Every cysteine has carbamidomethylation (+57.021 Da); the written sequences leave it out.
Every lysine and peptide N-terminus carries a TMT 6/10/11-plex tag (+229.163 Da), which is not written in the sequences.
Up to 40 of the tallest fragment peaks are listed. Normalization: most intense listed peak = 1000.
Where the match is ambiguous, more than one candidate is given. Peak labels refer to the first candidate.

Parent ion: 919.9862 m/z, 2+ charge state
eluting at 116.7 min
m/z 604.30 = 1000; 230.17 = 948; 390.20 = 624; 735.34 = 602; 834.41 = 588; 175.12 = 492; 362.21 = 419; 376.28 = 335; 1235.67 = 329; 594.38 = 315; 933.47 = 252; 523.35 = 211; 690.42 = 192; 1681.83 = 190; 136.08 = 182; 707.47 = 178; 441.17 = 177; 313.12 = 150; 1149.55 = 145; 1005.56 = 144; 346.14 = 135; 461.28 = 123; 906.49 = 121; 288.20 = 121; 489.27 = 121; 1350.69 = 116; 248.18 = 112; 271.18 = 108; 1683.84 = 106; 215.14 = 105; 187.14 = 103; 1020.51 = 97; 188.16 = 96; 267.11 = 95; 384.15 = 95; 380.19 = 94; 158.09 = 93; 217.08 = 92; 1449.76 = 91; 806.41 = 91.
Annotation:
175.12: y1 +R
288.20: y2 +I
690.42: y6
906.49: y8 +SE
1005.56: y9 +V
1235.67: y11 +MV
1350.69: y12 +D
1449.76: y13 +V
390.20: b1 +C
489.27: b2 +V
604.30: b3 +D
735.34: b4 +M
834.41: b5 +V
933.47: b6 +V
1020.51: b7 +S
1149.55: b8 +E
158.09: y1-NH3
271.18: y2-NH3
362.21: a1
461.28: a2
806.41: a5
187.14: internal-LT-CO
215.14: internal-LT
217.08: internal-SE
346.14: internal-VDM
230.17: tag ion
Plausible peptides:
* CVDMVVSELTSTIR (near certain)
Chemical formula: C74[13C]4H136N19[15N]O26S2
Calculated monoisotopic mass: 1837.9481 Da
Error: +5.3 ppm
Explained intensity: 76%
Bonds covered: 10 of 13
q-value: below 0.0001
Source protein: Isoform 3 of Dynamin-1 (Dnm1, P39053-3)
Location: 427-440
Protein's organism: Mus musculus
Precursor neutral mass: 1837.958 Da

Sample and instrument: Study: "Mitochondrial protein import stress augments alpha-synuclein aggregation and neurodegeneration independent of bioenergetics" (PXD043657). Organism(s): Mus musculus. Sample conditions: material: spinal cord, Triton X-100 insoluble fraction; extract: 0.5% Triton X-100 insoluble fraction. The digestion used trypsin. The instrument used was Orbitrap Fusion Lumos.